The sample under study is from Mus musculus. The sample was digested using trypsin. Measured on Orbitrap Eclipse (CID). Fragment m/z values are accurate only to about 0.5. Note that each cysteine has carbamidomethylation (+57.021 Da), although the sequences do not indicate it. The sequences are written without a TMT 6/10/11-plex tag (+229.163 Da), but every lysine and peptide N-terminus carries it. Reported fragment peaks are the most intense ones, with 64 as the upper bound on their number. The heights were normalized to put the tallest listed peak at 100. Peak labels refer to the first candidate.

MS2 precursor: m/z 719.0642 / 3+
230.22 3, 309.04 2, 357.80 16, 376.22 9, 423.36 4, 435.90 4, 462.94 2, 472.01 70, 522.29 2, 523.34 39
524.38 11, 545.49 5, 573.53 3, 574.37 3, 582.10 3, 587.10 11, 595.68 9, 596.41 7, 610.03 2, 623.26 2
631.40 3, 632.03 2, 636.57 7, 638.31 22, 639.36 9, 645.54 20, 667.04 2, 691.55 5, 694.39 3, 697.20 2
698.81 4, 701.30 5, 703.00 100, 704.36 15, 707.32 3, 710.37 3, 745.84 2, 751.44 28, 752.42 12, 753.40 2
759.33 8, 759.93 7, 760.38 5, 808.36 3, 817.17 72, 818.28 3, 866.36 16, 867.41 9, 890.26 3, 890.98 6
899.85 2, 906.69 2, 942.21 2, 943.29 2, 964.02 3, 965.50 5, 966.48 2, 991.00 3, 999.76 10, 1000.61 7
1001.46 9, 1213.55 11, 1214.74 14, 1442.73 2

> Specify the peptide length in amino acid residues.
Residue count: 14.

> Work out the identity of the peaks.
357.80 is b4^2+, 376.22 is y1, 472.01 is b6^2+, 523.34 is y2, 524.38 is y2 isotope, 545.49 is b7^2+, 587.10 is b8-18^2+ or b8-17^2+, 595.68 is b8^2+, 638.31 is y3, 639.36 is y3 isotope, 645.54 is b9^2+, 703.00 is b10^2+, 751.44 is y4, 752.42 is y4 isotope, 759.33 is b11^2+, 817.17 is b12^2+, 866.36 is y5, 867.41 is y5 isotope, 965.50 is y6, 966.48 is y6 isotope, 1213.55 is y8

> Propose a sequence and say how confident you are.
NVRDLDFTVDLDFK [99%]

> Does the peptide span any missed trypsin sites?
No cut occurred after R3, so the count is 1.

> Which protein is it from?
Protein arginine N-methyltransferase 8 (Prmt8, Q6PAK3), residues 366 to 379.